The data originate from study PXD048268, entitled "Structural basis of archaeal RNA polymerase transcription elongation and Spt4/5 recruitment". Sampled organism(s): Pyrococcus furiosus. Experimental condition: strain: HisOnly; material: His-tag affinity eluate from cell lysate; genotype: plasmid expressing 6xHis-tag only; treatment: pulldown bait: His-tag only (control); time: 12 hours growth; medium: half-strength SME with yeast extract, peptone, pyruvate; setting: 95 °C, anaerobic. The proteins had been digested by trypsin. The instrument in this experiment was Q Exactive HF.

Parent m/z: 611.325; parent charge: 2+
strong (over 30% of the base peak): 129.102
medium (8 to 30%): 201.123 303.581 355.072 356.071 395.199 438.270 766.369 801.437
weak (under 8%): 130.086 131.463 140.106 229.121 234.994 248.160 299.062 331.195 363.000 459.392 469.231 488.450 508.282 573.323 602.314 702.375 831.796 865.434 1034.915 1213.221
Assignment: EVKVEEIM(+15.99)TK
How sure: confident
Chemical formula: C52H92N12O19S | Matched intensity: 74% | Source protein: Inosine-5'-monophosphate dehydrogenase related protein II (PF1953, Q8TZN4) | Location: 69-78 | Organism: Pyrococcus furiosus | Measured neutral mass: 1220.635 Da | Stretches of unproven order: E1-V2, T9-K10
Fragment assignments: [(248.160, "y2+"), (395.199, "y3+"), (508.282, "y4+"), (766.369, "y6+"), (865.434, "y7+"), (229.121, "b2+"), (129.102, "y1-H2O+"), (130.086, "y1-NH3+"), (573.323, "y5-CH4SO+"), (702.375, "y6-CH4SO+"), (801.437, "y7-CH4SO+"), (438.270, "b4-H2O+"), (201.123, "a2+"), (602.314, "parent-H2O++")]